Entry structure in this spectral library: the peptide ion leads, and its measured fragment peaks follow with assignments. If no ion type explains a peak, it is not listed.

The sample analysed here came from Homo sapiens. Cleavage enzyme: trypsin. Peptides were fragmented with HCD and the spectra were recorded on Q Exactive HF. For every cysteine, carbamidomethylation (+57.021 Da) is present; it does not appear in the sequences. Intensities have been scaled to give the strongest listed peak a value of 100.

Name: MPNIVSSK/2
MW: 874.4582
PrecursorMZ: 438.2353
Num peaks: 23
129.102 100 y1-H2O
130.086 24 y1-NH3
147.113 32 y1
201.106 7 a2
216.134 3 y2-H2O
229.101 4 b2
234.145 11 y2
321.177 30 y3
325.187 44 int PNI
327.203 4 int NIV
343.144 5 b3
364.203 10 y7-NH3^2
372.716 52 y7^2
402.236 3 y4-H2O
414.234 4 int NIVS
420.245 25 y4
424.255 8 int PNIV
511.287 4 int PNIVS
533.329 18 y5
630.348 4 y6-NH3
647.377 30 y6
726.417 3 y7-H2O
744.425 45 y7
Probability: 0.99

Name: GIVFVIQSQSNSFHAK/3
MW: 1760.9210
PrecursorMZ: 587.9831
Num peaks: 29
120.081 69 Imm-F
129.102 41 y1-H2O
130.086 16 y1-NH3
143.118 100 a2
147.113 30 y1
171.113 59 b2
201.123 30 y2-NH3
218.150 13 y2
270.181 22 b3
341.218 5 int VIQ
346.213 18 int VFV
355.210 13 y3
417.248 6 b4
502.279 6 y4
558.265 20 y10-H2O^2
558.759 21 y10-NH3^2
567.270 12 y10^2
623.811 14 y11^2
664.831 5 y12-NH3^2
703.351 8 y6
790.384 29 y7
901.416 5 y8-NH3
918.443 9 y8
988.438 5 y9-NH3
1005.473 58 y9
1116.509 20 y10-NH3
1133.536 25 y10
1246.614 10 y11
1247.614 12 y11 M+1
Probability: 0.99

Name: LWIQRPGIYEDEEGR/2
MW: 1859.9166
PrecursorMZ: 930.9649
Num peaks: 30
136.076 12 Imm-Y
158.092 8 y1-NH3
159.092 6 Imm-W
175.119 30 y1
215.114 8 y2-NH3
232.140 66 y2
242.150 8 int IQ
272.176 18 a2
300.171 60 b2
361.183 39 y3
413.254 7 b3
472.217 9 y4-H2O
490.226 100 y4
605.252 26 y5
669.416 5 a5
680.388 5 b5-NH3
697.415 35 b5
724.841 6 y12^2
897.357 9 y7
921.955 14 precursor-H2O^2
922.457 45 precursor-NH3^2
1164.517 78 y10
1256.678 12 b10
1303.590 11 y11-NH3
1371.706 59 b11
1431.654 8 y12-NH3
1500.745 17 b12
1544.734 5 y13-NH3
1545.744 6 y13-NH3 M+1
1629.799 25 b13
Probability: 0.99

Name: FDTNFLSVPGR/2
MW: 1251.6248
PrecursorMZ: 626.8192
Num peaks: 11
120.081 100 Imm-F
175.119 29 y1
235.108 20 a2
263.103 21 b2
312.167 14 y3-NH3
329.194 53 y3
428.261 14 y4
515.294 47 y5
775.444 24 y7
889.490 11 y8
990.535 13 y9
Probability: 0.99

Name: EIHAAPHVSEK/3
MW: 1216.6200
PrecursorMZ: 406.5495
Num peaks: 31
129.102 100 y1-H2O
130.086 68 y1-NH3
147.113 90 y1
215.139 70 a2
240.134 12 int AAP
258.144 19 y2-H2O
276.156 15 y2
280.140 9 int HAA
300.161 14 y5^2
306.155 6 int APH
325.838 41 y9^3
334.187 15 int PHV
348.687 53 y6^2
362.182 35 b3-H2O
363.187 61 y3
369.688 27 b7-H2O^2
378.692 7 b7^2
380.194 12 b3
400.543 32 precursor-H2O^3
419.724 15 y8^2
433.218 19 b4-H2O
462.256 39 y4
462.736 11 b9-H2O^2
488.253 23 y9^2
504.256 32 b5-H2O
522.267 12 b5
599.315 18 y5
696.366 25 y6
738.366 7 b7-H2O
767.403 8 y7
838.439 10 y8
Probability: 0.99